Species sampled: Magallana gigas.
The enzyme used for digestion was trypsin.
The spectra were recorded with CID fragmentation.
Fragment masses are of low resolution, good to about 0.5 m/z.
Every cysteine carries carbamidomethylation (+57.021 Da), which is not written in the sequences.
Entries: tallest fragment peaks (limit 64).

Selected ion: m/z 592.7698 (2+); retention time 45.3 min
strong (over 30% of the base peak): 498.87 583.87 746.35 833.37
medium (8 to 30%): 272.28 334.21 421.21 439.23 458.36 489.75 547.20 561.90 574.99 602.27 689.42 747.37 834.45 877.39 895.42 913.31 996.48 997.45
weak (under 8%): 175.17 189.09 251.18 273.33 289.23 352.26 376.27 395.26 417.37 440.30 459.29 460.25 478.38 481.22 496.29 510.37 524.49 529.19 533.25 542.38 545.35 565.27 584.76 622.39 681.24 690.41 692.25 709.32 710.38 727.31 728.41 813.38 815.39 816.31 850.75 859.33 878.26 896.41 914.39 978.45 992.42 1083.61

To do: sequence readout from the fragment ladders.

Converting the precursor at m/z 592.7698 (2+) to neutral mass gives 1183.525 Da.

The y series goes from the C-terminus, and its starting value is water plus a proton (19.018):
y1 175.17: +156.15 = R
y2 272.28: +97.11 = P
y3 458.36: +186.08 = W
y4 545.35: +86.99 = S
y5 602.27: +56.92 = G
y6 689.42: +87.15 = S
y7 746.35: +56.93 = G
y8 833.37: +87.02 = S
y9 996.48: +163.11 = Y
End of the y ladder to MH+: 188.05 = a gap (could be G + M, or S + T, in either order)

b fragments, read from the N-terminus, starting with one proton (1.007):
b2 189.09: +188.08 = a gap (could be G + M, or S + T, in either order)
b3 352.26: +163.17 = Y
b4 439.23: +86.97 = S
b5 496.29: +57.06 = G
b? 727.31: +231.02 = a gap (could be A + C(+57.02), in either order)
b? 913.31: +186.00 = W
Beyond the last b ion, up to the whole peptide (MH+, less water): 253.21 = a gap (could be P + R, in either order)

From these steps alone: {188.08}YSGSGSWPR.

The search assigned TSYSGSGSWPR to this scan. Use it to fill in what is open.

188.08 = TS (calculated 188.080)
The peptide's calculated mass is 1183.526 Da.

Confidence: high
Labelled peaks: y1+ (175.17), y2+ (272.28), y3+ (458.36), y4+ (545.35), y5+ (602.27), y6+ (689.42), y7+ (746.35), y8+ (833.37), y9+ (996.48), y9++ (498.87), y10++ (542.38), b2+ (189.09), b3+ (352.26), b4+ (439.23), b5+ (496.29), b8+ (727.31), b9+ (913.31), y7-H2O+ (728.41), y8-H2O+ (815.39), y9-H2O+ (978.45), y9-H2O++ (489.75), b3-H2O+ (334.21), b4-H2O+ (421.21), b5-H2O+ (478.38), b6-H2O+ (565.27), b7-H2O+ (622.39), b8-H2O+ (709.32), b9-H2O+ (895.42), b10-H2O+ (992.42), precursor-H2O++ (583.87), y3+ M+1 (459.29), y6+ M+1 (690.41), b8-H2O+ M+1 (710.38), y7+ M+1 (747.37), y8+ M+1 (834.45), b9-H2O+ M+1 (896.41), b9+ M+1 (914.39), y9+ M+1 (997.45)